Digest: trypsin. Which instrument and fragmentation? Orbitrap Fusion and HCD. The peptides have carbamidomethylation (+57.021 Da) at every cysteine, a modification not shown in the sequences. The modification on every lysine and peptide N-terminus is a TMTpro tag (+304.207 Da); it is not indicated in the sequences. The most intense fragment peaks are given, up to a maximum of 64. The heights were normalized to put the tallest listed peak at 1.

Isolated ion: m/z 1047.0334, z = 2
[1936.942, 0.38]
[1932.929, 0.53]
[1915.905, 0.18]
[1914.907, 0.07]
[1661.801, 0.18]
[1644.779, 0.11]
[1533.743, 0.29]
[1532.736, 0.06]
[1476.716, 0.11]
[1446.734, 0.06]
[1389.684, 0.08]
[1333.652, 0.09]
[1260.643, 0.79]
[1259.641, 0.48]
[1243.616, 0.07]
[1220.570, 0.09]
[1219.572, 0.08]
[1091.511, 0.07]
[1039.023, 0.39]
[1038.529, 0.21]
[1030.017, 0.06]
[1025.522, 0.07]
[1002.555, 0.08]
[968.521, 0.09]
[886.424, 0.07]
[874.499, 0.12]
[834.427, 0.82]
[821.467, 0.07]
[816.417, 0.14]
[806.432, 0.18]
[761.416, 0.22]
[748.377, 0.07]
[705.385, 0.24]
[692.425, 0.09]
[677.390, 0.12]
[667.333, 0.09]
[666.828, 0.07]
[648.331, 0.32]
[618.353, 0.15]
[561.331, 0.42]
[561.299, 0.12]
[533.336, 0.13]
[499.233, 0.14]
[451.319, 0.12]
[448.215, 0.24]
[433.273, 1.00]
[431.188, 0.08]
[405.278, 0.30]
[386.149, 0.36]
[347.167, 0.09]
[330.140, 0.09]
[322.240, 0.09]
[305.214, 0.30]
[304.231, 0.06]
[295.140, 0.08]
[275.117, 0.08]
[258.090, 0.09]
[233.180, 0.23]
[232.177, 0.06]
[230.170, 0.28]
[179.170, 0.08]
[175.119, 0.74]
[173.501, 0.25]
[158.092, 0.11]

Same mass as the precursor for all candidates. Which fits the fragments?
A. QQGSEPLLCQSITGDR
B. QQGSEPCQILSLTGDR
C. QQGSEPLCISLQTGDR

The answer is QQGSEPCQILSLTGDR, option B.

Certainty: very high, 99%
What each peak is:
* 433.27 = b1
* 834.43 = b5
* 175.12 = y1
* 1259.64 = y11
* 561.33 = b2
* 1039.02 = prec-NH3++ iso1
* 386.15 = internal PCQ
* 648.33 = y6
* 405.28 = a1
* 305.21 = tag ion
* 705.39 = b4
* 448.22 = y4
* 761.42 = y7
* 1038.53 = prec-NH3++
* 806.43 = a5
* 618.35 = b3
* 499.23 = internal PCQI
* 816.42 = b5-H2O
* 533.34 = a2
* 677.39 = a4
* 874.50 = y8
* 561.30 = y5
* 158.09 = y1-NH3
* 258.09 = internal PC
* 330.14 = y3-NH3
* 347.17 = y3
* 1220.57 = b8 iso1
* 1219.57 = b8
* 431.19 = y4-NH3
* 1002.56 = y9
* 1091.51 = b7
* 1532.74 = y14